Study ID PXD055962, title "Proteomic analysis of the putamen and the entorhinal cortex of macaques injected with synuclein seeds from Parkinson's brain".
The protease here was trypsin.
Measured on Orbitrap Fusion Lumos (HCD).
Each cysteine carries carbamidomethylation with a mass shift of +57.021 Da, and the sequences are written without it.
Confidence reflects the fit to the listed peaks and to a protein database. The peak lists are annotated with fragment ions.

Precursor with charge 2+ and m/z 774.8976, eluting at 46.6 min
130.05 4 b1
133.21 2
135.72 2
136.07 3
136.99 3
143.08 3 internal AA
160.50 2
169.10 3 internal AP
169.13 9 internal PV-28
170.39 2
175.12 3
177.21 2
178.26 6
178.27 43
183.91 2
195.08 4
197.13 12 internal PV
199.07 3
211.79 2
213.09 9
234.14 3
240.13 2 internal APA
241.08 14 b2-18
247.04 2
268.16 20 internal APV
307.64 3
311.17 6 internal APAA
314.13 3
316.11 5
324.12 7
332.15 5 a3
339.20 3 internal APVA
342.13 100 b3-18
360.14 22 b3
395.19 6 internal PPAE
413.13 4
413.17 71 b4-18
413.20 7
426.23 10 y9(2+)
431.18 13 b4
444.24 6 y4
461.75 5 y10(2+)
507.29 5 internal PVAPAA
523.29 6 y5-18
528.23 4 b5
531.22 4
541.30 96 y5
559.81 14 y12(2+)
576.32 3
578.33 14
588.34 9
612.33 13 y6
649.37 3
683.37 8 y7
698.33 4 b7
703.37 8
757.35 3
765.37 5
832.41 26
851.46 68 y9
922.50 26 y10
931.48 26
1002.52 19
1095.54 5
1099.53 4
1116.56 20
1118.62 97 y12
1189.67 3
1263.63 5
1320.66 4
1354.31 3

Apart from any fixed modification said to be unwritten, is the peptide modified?
Yes, the peptide is modified: acetylation on the N-terminus.

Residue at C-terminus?
It is lysine (K).

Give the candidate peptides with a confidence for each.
{"[+42.0106]-SETAPVAPAAAPPAEK": "99%"}